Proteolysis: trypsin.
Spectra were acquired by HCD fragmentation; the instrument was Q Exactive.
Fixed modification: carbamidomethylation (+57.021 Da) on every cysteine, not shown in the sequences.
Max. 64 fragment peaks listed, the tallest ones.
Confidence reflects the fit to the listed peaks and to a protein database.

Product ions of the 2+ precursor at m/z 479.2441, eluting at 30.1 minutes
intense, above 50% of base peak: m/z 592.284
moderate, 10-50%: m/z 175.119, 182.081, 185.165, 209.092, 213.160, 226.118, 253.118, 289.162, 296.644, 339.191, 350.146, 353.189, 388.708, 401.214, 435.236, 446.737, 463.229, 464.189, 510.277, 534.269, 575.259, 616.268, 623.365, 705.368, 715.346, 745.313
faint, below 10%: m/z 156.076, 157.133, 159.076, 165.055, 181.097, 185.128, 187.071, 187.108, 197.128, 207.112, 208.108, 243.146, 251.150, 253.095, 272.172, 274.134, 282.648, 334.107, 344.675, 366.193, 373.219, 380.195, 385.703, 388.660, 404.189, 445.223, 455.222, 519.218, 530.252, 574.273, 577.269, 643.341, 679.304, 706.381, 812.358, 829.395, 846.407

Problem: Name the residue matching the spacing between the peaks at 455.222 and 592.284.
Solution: The observed gap, 137.062, agrees with the residue mass of histidine (H), 137.059.

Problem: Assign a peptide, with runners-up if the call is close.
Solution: KNPDHIAY [99%]

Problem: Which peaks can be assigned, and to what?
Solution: 157.133 -> IA-CO internal, 182.081 -> y1, 185.128 -> IA internal, 226.118 -> b2-NH3, 243.146 -> b2, 251.150 -> HI internal, 253.095 -> DH internal, 253.118 -> y2, 296.644 -> b5²⁺, 344.675 -> b6-NH3²⁺, 350.146 -> PDH internal, 353.189 -> b6²⁺, 380.195 -> b7-NH3²⁺, 388.708 -> b7²⁺, 455.222 -> b4, 463.229 -> PDHI internal, 464.189 -> NPDH internal, 534.269 -> PDHIA internal, 574.273 -> b5-H2O, 575.259 -> b5-NH3, 592.284 -> b5, 705.368 -> b6, 715.346 -> y6, 812.358 -> y7-NH3, 829.395 -> y7
Further peaks fit a co-eluting peptide: VLEPDDNR (2+), giving 175.119 -> y1, 213.160 -> b2, 289.162 -> y2, 404.189 -> y3, 519.218 -> y4, 616.268 -> y5, 745.313 -> y6